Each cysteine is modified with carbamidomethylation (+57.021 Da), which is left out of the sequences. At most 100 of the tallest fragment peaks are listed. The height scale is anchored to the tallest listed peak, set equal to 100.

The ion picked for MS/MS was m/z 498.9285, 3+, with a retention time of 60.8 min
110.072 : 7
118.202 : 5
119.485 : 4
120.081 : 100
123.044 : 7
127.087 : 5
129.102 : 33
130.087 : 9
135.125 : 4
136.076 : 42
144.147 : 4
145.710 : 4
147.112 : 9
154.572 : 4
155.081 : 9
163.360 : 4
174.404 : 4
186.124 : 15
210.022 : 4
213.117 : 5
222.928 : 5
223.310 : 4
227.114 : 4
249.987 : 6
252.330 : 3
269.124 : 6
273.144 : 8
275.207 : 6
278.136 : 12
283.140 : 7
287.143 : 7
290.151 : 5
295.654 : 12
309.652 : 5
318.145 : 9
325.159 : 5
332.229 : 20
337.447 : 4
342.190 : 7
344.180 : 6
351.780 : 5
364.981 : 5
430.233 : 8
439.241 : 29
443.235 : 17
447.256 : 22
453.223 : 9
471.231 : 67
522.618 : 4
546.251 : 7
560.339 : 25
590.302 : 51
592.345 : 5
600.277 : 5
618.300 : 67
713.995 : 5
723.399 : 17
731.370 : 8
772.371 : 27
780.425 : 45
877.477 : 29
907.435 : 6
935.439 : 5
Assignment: ERGQFPGYLDGKK (99%)
Theoretical neutral mass: 1493.7627 Da | Error: +0.7 ppm | Explained intensity: 80% | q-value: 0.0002 | Order taken from the database: E1-Q4
Explained peaks: 147.112 -> y1; 275.207 -> y2; 332.229 -> y3; 447.256 -> y4; 560.339 -> y5; 723.399 -> y6; 780.425 -> y7; 877.477 -> y8; 439.241 -> y8^2; 471.231 -> b4; 618.300 -> b5; 309.652 -> b5^2; 772.371 -> b7; 935.439 -> b8; 129.102 -> y1-18; 130.087 -> y1-17; 430.233 -> y4-17; 269.124 -> b2-17; 325.159 -> b3-18; 453.223 -> b4-18; 227.114 -> b4-18^2; 443.235 -> a4; 590.302 -> a5; 907.435 -> a8; 127.087 -> int(PG-28); 155.081 -> int(PG); 186.124 -> int(GK); 318.145 -> int(PGY); 342.190 -> int(RGQ); 120.081 -> imm F; 136.076 -> imm Y

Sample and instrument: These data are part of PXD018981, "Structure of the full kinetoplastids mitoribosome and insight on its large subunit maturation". The study covers Leishmania tarentolae and Trypanosoma cruzi cruzi. Cleavage enzyme: trypsin. Spectrometer: Q Exactive.